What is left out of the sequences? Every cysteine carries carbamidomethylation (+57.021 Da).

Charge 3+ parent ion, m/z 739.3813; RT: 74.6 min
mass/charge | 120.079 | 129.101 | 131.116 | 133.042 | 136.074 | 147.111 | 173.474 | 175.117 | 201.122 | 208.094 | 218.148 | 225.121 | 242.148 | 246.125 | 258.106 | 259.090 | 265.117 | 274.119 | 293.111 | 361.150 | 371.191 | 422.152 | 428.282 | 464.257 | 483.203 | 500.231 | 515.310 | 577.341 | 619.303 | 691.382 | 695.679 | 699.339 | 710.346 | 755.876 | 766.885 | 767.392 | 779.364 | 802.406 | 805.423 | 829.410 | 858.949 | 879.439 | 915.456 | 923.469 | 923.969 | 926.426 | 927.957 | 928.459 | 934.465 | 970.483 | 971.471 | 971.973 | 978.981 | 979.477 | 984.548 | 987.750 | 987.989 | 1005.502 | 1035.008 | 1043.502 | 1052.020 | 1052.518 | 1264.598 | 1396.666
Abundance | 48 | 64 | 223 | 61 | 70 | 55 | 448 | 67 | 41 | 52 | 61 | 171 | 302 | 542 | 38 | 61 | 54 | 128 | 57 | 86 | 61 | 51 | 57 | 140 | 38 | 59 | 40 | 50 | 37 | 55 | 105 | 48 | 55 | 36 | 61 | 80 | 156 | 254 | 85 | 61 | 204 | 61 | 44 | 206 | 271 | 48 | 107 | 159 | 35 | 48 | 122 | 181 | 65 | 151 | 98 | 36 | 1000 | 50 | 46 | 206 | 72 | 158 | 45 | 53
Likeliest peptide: LQEEIALREEAENNLAAFR
Probability correct: 99%
Calculated monoisotopic mass: 2215.1233 Da
Bond coverage: 14 of 18
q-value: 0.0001
Order not fixed by the main ion series: R8-E10, A16-F18
Peak annotations: 175.12 y1 | 464.26 y4 | 577.34 y5 | 691.38 y6 | 805.42 y7 | 934.47 y8 | 1005.50 y9 | 710.35 y12^2 | 766.89 y13^2 | 802.41 y14^2 | 858.95 y15^2 | 923.47 y16^2 | 987.99 y17^2 | 1052.02 y18^2 | 242.15 b2 | 371.19 b3 | 500.23 b4 | 978.98 y17-H2O^2 | 979.48 y17-NH3^2 | 1043.50 y18-NH3^2 | 225.12 b2-NH3 | 483.20 b4-NH3 | 258.11 int. QE | 259.09 int. EE | 120.08 F immonium | 767.39 y13^2 isotope | 923.97 y16^2 isotope | 1052.52 y18^2 isotope
Likely interfering peptide: CISPTFICDHPQIMSPLAK [z=3] - 147.11 y1 | 218.15 y2 | 274.12 b2 | 361.15 b3 | 428.28 y4 | 984.55 y9 | 1396.67 y12

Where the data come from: The sample was obtained from Labeo rohita. Conditions of this sample: material: intestine tissue; treatment: vehicle (PBS injection); time: 48 hours post infection. Digest: trypsin. Note that the data were acquired on Orbitrap Fusion with HCD fragmentation.